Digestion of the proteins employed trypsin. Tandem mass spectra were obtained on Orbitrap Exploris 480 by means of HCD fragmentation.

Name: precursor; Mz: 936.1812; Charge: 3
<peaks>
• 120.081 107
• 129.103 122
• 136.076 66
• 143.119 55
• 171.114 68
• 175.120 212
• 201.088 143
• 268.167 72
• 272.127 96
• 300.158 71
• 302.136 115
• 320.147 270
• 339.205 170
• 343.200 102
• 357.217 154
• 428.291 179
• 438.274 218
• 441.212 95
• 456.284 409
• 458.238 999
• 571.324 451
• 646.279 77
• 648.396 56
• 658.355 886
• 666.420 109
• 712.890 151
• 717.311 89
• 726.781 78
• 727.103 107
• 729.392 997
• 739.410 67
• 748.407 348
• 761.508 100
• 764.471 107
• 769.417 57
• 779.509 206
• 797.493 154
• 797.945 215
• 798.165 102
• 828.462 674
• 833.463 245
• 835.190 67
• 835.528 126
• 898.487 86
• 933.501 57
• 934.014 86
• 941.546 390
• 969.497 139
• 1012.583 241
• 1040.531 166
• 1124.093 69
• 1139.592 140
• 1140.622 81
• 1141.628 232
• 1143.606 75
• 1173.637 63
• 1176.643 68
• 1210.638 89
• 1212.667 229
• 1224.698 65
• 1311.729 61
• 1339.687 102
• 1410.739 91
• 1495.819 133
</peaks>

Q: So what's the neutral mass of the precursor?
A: Applying (m/z − 1.00728) × 3 yields 2805.522 Da.

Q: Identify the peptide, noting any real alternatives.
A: VSVGLPLIGTTADAEAVAEALVASLPADR (0.99)

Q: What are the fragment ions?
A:
143.119 internal GL-CO
171.114 internal GL
175.120 y1
201.088 internal AE
268.167 b3-H2O
272.127 internal AEA
300.158 internal EAV
343.200 b4
357.217 internal SVGL
428.291 a5
438.274 b5-H2O
441.212 y4-NH3
456.284 b5
458.238 y4
571.324 y5
658.355 y6
666.420 b7
729.392 y7
779.509 b8
828.462 y8
941.546 y9
1012.583 y10
1141.628 y11
1212.667 y12
1224.698 b13
1311.729 y13
1495.819 b16

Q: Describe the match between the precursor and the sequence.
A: Calculated m/z 936.1781 implies an error of +3.3 ppm.

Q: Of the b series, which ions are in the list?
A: b4, b5, b7, b8, b13 and b16.

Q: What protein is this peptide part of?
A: Sirohydrochlorin cobaltochelatase CbiKP (cbiKp, Q72EC8, Nitratidesulfovibrio vulgaris), residues 143 to 171.

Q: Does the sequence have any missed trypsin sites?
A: None present.